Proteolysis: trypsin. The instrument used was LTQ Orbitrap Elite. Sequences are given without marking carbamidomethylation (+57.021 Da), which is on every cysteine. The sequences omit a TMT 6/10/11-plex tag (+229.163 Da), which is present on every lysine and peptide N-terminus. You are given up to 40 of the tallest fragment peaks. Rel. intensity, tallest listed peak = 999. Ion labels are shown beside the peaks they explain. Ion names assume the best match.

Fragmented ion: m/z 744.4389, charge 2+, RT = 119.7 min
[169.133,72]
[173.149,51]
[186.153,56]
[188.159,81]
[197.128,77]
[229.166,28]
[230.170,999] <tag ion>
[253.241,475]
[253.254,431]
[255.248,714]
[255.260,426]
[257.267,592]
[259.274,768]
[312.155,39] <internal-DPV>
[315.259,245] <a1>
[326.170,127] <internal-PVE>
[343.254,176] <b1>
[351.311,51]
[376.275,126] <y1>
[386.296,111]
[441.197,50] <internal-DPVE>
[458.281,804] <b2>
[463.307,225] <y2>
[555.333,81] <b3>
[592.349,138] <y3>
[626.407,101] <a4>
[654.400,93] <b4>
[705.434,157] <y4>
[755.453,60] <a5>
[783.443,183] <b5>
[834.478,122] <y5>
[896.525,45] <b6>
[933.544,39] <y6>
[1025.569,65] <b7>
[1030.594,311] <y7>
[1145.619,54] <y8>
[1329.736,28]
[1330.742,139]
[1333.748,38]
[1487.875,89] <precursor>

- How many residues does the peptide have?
  Its length is 9 residues.

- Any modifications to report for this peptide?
  Nope.

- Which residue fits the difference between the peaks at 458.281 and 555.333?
  Spacing 97.052 -> proline (P), residue mass 97.053.

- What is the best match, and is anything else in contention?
  LDPVELESK
Posterior probability: 0.99

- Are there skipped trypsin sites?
  No, none.

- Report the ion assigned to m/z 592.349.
  That's y3 at m/z 592.349, in other words the last 3 residues (ESK), charge 1+.

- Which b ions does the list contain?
  b1, b2, b3, b4, b5, b6 and b7.

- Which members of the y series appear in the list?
  y1, y2, y3, y4, y5, y6, y7 and y8.